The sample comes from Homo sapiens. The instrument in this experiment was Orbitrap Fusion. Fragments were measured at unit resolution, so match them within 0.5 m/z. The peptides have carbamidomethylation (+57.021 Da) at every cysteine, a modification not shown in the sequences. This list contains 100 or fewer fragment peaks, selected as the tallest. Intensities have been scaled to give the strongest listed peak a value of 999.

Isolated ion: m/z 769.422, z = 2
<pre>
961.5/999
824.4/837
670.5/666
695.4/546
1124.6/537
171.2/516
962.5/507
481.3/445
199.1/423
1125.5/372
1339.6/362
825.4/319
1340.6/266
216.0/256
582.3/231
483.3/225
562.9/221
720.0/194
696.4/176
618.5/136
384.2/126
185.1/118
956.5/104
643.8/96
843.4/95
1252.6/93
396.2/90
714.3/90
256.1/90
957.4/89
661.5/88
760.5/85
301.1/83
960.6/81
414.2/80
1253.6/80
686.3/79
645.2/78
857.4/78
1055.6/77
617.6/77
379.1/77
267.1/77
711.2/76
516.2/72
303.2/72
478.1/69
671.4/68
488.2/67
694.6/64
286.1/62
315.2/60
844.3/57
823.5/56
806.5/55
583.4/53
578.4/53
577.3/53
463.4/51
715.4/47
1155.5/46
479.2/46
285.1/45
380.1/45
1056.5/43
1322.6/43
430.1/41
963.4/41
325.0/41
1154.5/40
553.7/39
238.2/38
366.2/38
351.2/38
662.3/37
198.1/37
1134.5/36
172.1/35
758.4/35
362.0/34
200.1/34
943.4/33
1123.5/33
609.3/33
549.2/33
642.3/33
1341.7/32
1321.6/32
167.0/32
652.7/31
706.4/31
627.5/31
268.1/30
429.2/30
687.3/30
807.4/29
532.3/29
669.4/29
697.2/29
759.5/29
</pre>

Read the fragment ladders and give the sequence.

The precursor has m/z 769.422 and charge 2+, which gives a neutral mass of 1536.829 Da.

Stepping through the y ions from the C-terminus, beginning from water plus a proton (19.018):
y? 185.1: +166.1 = a gap (residues unknown)
y? 256.1: +71.0 = A
y? 384.2: +128.1 = K/Q
y? 483.3: +99.1 = V
y? 582.3: +99.0 = V
y? 695.4: +113.1 = L/I
y? 824.4: +129.0 = E
y? 961.5: +137.1 = H
y? 1124.6: +163.1 = Y
y? 1252.6: +128.0 = K/Q
y? 1339.6: +87.0 = S
What is left from the last y ion to MH+: 198.2 = tentatively P + T, or V + V, order unknown

The b ions, taken from the N-terminus, build up from a proton (1.007):
b2 199.1: +198.1 = tentatively P + T, or V + V, order unknown
b3 286.1: +87.0 = S
b4 414.2: +128.1 = K/Q
b5 577.3: +163.1 = Y
b6 714.3: +137.0 = H
b7 843.4: +129.1 = E
b8 956.5: +113.1 = L/I
b9 1055.6: +99.1 = V
b10 1154.5: +98.9 = V
What is left from the last b ion to MH+ less water: 365.3 = a gap (residues unknown)

Combined: <198.1>S(K/Q)YHELVV(K/Q)A<166.1>. These steps give only the mass of each gap. Any L could be I.

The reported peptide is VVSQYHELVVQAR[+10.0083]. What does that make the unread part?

- VV: calculated 198.137, observed 198.1
- R[+10.0083]: calculated 166.109, observed 166.1
The whole peptide comes to 1536.829 Da, against 1536.829 measured.

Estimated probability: 0.99
Annotated peaks: y1 at 185.1 | y2 at 256.1 | y3 at 384.2 | y4 at 483.3 | y5 at 582.3 | y6 at 695.4 | y7 at 824.4 | y8 at 961.5 | y8++ at 481.3 | y9 at 1124.6 | y9++ at 562.9 | y10 at 1252.6 | y11 at 1339.6 | y11++ at 670.5 | y12++ at 720.0 | b2 at 199.1 | b3 at 286.1 | b4 at 414.2 | b5 at 577.3 | b6 at 714.3 | b7 at 843.4 | b8 at 956.5 | b9 at 1055.6 | b10 at 1154.5 | y1-H2O at 167.0 | y2-H2O at 238.2 | y3-H2O at 366.2 | y7-H2O at 806.5 | y8-H2O at 943.4 | y11-H2O at 1321.6 | y11-NH3 at 1322.6 | y11-H2O++ at 661.5 | b4-H2O at 396.2 | a2 at 171.2 | a5 at 549.2 | a6 at 686.3 | precursor-H2O++ at 760.5 | y5 M+1 at 583.4 | y6 M+1 at 696.4 | b6 M+1 at 715.4 | y7 M+1 at 825.4 | b7 M+1 at 844.3 | y8 M+1 at 962.5 | b9 M+1 at 1056.5 | y9 M+1 at 1125.5 | y10 M+1 at 1253.6 | y11 M+1 at 1340.6